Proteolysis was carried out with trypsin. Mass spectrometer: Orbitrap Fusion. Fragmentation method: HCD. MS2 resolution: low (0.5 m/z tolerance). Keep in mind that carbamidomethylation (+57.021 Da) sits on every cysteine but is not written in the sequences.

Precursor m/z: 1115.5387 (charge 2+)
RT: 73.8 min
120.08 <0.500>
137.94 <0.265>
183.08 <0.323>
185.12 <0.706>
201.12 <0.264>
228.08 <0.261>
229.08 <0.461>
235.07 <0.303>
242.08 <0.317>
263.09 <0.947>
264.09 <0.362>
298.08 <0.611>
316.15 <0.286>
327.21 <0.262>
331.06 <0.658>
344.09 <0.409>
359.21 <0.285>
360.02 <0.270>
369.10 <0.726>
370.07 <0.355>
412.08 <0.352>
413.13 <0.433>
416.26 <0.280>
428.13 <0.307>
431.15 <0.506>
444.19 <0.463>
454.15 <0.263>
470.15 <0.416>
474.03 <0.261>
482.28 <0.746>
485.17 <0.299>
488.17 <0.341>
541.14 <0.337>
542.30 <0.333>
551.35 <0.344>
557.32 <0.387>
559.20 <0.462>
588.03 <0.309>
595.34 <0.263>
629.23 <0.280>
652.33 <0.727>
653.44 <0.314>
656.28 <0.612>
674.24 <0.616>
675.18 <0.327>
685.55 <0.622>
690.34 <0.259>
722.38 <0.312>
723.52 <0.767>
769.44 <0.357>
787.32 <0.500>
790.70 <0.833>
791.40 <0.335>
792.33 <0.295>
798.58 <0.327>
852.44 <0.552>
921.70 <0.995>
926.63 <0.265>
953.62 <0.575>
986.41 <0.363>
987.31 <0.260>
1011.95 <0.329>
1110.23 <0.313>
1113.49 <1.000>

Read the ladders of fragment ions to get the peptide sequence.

The precursor has m/z 1115.5387 and charge 2+, which gives a neutral mass of 2229.063 Da.

y ions: C-terminus first, starting mass water plus a proton (19.018):
y 185.12: +166.10 = residues left unassigned
y 298.08: +112.96 = L/I
y 369.10: +71.02 = A
y 482.28: +113.18 = L/I
y 595.34: +113.06 = L/I
y 652.33: +56.99 = G
y 723.52: +71.19 = A
y 852.44: +128.92 = E
y 953.62: +101.18 = T
y 1113.49: +159.87 = C(+57.02)
From the last y ion up to MH+: 1116.58 = residues left unassigned

From a start of one proton (1.007), the b ions read from the N-terminal end:
b 344.09: +343.08 = residues left unassigned
b 431.15: +87.06 = S
b 488.17: +57.02 = G
b 559.20: +71.03 = A
b 674.24: +115.04 = D
b 787.32: +113.08 = L/I
b 986.41: +199.09 = perhaps A + K/Q (order unknown)

Joining the ladders at b 986.41 and y 1113.49: 131.18 = M

Reading, N- to C-terminus: [gap 343.08]SGADL[gap 199.09]MCTEAGLLAL[gap 166.10] (unresolved stretches are given as masses). Leu and Ile weigh the same, so both are written L.

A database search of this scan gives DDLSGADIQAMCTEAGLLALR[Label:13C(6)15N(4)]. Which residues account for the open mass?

343.08: DDL, 343.138 by calculation
199.09: QA, 199.096 by calculation
166.10: R[Label:13C(6)15N(4)], 166.109 by calculation
Its calculated mass is 2229.064 Da, and the precursor gives 2229.063.

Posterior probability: 99%
Interpreted peaks: y1 +R[Label:13C(6)15N(4)] at 185.12, y2 +L at 298.08, y3 +A at 369.10, y4 +L at 482.28, y5 +L at 595.34, y6 +G at 652.33, y7 +A at 723.52, y8 +E at 852.44, y9 +T at 953.62, y10 +C at 1113.49, y10++ at 557.32, y13++ +QAM at 722.38, b3 +DDL at 344.09, b4 +S at 431.15, b5 +G at 488.17, b6 +A at 559.20, b7 +D at 674.24, b8 +I at 787.32, b10 +QA at 986.41, b4-H2O at 413.13, b5-H2O at 470.15, b6-H2O at 541.14, a3 at 316.15, y6 M+1 at 653.44, b7 M+1 at 675.18, b10 M+1 at 987.31